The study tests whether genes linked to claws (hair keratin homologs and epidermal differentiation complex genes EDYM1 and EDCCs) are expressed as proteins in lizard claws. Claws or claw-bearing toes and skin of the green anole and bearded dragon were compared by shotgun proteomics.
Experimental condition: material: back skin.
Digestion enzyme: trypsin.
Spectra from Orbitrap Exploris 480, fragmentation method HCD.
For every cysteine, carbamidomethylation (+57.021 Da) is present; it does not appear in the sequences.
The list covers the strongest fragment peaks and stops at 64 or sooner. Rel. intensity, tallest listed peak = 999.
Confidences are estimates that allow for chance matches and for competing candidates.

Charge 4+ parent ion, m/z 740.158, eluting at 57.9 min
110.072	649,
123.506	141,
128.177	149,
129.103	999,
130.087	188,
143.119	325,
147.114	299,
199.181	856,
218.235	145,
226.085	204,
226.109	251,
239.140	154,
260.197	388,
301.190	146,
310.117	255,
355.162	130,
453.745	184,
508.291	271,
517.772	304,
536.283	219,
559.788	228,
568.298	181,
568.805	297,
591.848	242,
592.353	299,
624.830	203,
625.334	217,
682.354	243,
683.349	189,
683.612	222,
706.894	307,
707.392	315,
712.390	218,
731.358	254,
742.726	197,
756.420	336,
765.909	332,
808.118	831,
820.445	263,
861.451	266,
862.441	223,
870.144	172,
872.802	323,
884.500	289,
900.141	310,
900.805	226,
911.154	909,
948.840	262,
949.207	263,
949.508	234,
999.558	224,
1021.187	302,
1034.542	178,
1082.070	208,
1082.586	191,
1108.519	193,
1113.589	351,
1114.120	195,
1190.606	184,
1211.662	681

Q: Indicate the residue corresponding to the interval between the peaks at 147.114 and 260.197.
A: Difference 113.083, in line with leucine or isoleucine (L/I) (residue mass 113.084).

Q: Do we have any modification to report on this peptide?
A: No reportable modification.

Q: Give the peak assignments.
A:
m/z 147.114: y1
m/z 260.197: y2
m/z 591.848: y10²⁺
m/z 706.894: y12²⁺
m/z 756.420: y13²⁺
m/z 820.445: y14²⁺
m/z 884.500: y15²⁺
m/z 999.558: y17²⁺
m/z 1113.589: y19²⁺
m/z 742.726: y19³⁺
m/z 1211.662: y21²⁺
m/z 808.118: y21³⁺
m/z 872.802: y23³⁺
m/z 911.154: y24³⁺
m/z 683.612: y24⁴⁺
m/z 948.840: y25³⁺
m/z 536.283: b5
m/z 861.451: b8
m/z 1190.606: b11
m/z 900.141: b24³⁺
m/z 129.103: y1-H2O
m/z 130.087: y1-NH3
m/z 199.181: a2
m/z 508.291: a5
m/z 310.117: int. DGH
m/z 110.072: imm H
m/z 592.353: y10²⁺ M+1
m/z 707.392: y12²⁺ M+1

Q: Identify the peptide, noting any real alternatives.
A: IIDGHPVEVTEKQVTEERIIQGPELK
Estimated confidence: 99%